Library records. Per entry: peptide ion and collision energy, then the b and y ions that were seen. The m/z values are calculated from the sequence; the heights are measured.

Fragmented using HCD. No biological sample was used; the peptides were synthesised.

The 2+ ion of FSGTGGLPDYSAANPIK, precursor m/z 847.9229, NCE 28
```text
1460.738  3% "y15"
1302.669  11% "y13"
1245.647  8% "y12"
1188.626  4% "y11"
1075.542  100% "y10"
978.489  4% "y9"
863.462  5% "y8"
700.399  4% "y7"
620.304  7% "b7"
613.367  3% "y6"
542.330  2% "y5"
538.275  8% "y10++"
507.220  4% "b6"
471.293  4% "y4"
393.177  4% "b4"
357.250  9% "y3"
235.108  4% "b2"
147.113  2% "y1"
```

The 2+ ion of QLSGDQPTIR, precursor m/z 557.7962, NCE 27
```text
986.527  6% "y9"
873.442  95% "y8"
786.410  25% "y7"
729.389  12% "y6"
629.289  1% "b6"
614.362  43% "y5"
501.230  8% "b5"
493.767  3% "y9++"
486.303  100% "y4"
437.225  16% "y8++"
393.709  2% "y7++"
389.251  6% "y3"
386.203  1% "b4"
365.198  2% "y6++"
329.182  5% "b3"
307.685  2% "y5++"
288.203  5% "y2"
242.150  25% "b2"
175.119  16% "y1"
```

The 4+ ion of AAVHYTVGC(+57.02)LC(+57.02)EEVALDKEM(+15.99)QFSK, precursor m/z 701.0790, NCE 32
```text
1440.704  4% "y12"
1311.661  8% "y11"
1232.555  3% "b11"
1212.593  28% "y10"
1141.556  21% "y9"
1079.995  1% "y18++"
1072.524  22% "b10"
1030.460  16% "y17++"
1028.472  29% "y8"
1001.950  4% "y16++"
959.440  76% "b9"
921.934  32% "y15++"
913.445  23% "y7"
865.392  100% "y14++"
854.055  1% "y21+++"
799.410  59% "b8"
785.377  83% "y13++"
742.388  51% "b7"
720.856  47% "y12++"
681.302  2% "b12++"
668.302  4% "y16+++"
656.334  52% "y11++"
643.320  59% "b6"
616.781  3% "b11++"
614.959  4% "y15+++"
606.800  60% "y10++"
577.264  16% "y14+++"
571.282  32% "y9++"
542.272  40% "b5"
536.766  6% "b10++"
514.740  16% "y8++"
509.272  10% "y4"
480.224  14% "b9++"
457.226  13% "y7++"
400.208  8% "b8++"
393.179  1% "y6++"
381.213  19% "y3"
379.209  33% "b4"
371.698  3% "b7++"
322.164  4% "b6++"
242.150  2% "b3"
234.145  34% "y2"
147.113  17% "y1"
143.081  4% "b2"
```

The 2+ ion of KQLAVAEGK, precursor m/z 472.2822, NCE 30
```text
815.462  59% "y8"
797.452  22% "b8"
740.430  14% "b7"
687.404  100% "y7"
574.320  51% "y6"
503.282  25% "y5"
404.214  36% "y4"
399.229  12% "b8++"
333.177  7% "y3"
257.161  7% "b2"
204.134  75% "y2"
147.113  34% "y1"
```

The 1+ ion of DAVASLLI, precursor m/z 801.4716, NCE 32
```text
670.377  4% "b7"
557.293  15% "b6"
444.209  34% "b5"
357.177  44% "b4"
286.140  100% "b3"
245.186  20% "y2"
187.071  35% "b2"
```

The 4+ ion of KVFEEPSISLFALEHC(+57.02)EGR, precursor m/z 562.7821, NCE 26
```text
1130.609  1% "b10"
1118.505  2% "y9"
1017.525  5% "b9"
971.436  4% "y8"
937.441  1% "y16++"
930.493  9% "b8"
900.399  5% "y7"
817.409  30% "b7"
808.398  4% "y14++"
787.315  10% "y6"
759.872  9% "y13++"
731.403  1% "b13++"
730.377  1% "b6"
716.356  16% "y12++"
659.814  99% "y11++"
658.273  13% "y5"
639.342  1% "b11++"
633.324  27% "b5"
616.298  33% "y10++"
565.808  1% "b10++"
559.756  100% "y9++"
539.268  17% "y14+++"
521.214  7% "y4"
509.266  6% "b9++"
504.282  7% "b4"
486.222  31% "y8++"
477.906  2% "y12+++"
465.750  1% "b8++"
450.703  12% "y7++"
440.212  1% "y11+++"
411.201  3% "y10+++"
409.208  4% "b7++"
394.161  3% "y6++"
375.239  2% "b3"
373.506  4% "y9+++"
365.692  2% "b6++"
361.183  2% "y3"
329.640  4% "y5++"
317.166  1% "b5++"
232.140  6% "y2"
228.171  2% "b2"
175.119  1% "y1"
```

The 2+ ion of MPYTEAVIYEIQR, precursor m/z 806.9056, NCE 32
```text
1481.763  13% "y12"
1384.711  54% "y11"
1221.647  93% "y10"
1120.600  65% "y9"
991.557  85% "y8"
920.520  75% "y7"
905.444  2% "b8"
821.452  100% "y6"
792.360  7% "b7"
741.385  6% "y12++"
708.367  75% "y5"
693.291  13% "b6"
622.254  11% "b5"
545.304  21% "y4"
493.212  17% "b4"
416.262  24% "y3"
392.164  66% "b3"
303.178  11% "y2"
229.101  27% "b2"
175.119  24% "y1"
```

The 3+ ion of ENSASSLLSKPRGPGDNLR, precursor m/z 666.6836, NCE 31
```text
935.000  6% "y18++"
877.979  53% "y17++"
834.463  42% "y16++"
798.944  100% "y15++"
755.428  52% "y14++"
728.369  3% "y7"
711.912  30% "y13++"
655.370  52% "y12++"
598.828  36% "y11++"
555.312  10% "y10++"
491.265  13% "y9++"
402.246  14% "y3"
331.125  5% "b3"
244.093  12% "b2"
175.119  7% "y1"
```

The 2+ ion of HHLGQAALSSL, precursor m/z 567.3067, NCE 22
```text
915.480  46% "b9"
828.448  100% "b8"
715.363  58% "b7"
458.243  64% "b9++"
414.727  70% "b8++"
358.185  34% "b7++"
219.134  68% "y2"
132.102  26% "y1"
```

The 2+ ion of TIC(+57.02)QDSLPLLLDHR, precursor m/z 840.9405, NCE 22
```text
1466.742  6% "y12"
1369.703  4% "b12"
1306.711  12% "y11"
1254.676  4% "b11"
1178.653  15% "y10"
1141.592  5% "b10"
1063.626  18% "y9"
1028.508  3% "b9"
976.594  9% "y8"
863.510  78% "y7"
818.371  12% "b7"
790.417  3% "y13++"
733.875  100% "y12++"
705.287  5% "b6"
653.859  3% "y11++"
653.373  10% "y5"
618.255  11% "b5"
540.289  14% "y4"
503.228  2% "b4"
427.205  13% "y3"
375.170  10% "b3"
312.178  21% "y2"
215.139  3% "b2"
175.119  5% "y1"
```

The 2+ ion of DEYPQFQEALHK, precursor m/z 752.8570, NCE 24
```text
1358.601  3% "b11"
1260.637  3% "y10"
1221.542  1% "b10"
1108.458  1% "b9"
1097.574  41% "y9"
1000.521  4% "y8"
908.378  1% "b7"
872.462  9% "y7"
780.320  2% "b6"
725.394  5% "y6"
695.344  3% "y11++"
633.251  1% "b5"
630.822  39% "y10++"
597.336  4% "y5"
549.291  100% "y9++"
505.193  2% "b4"
500.764  1% "y8++"
468.293  4% "y4"
408.140  9% "b3"
397.256  2% "y3"
284.172  5% "y2"
245.077  29% "b2"
147.113  5% "y1"
```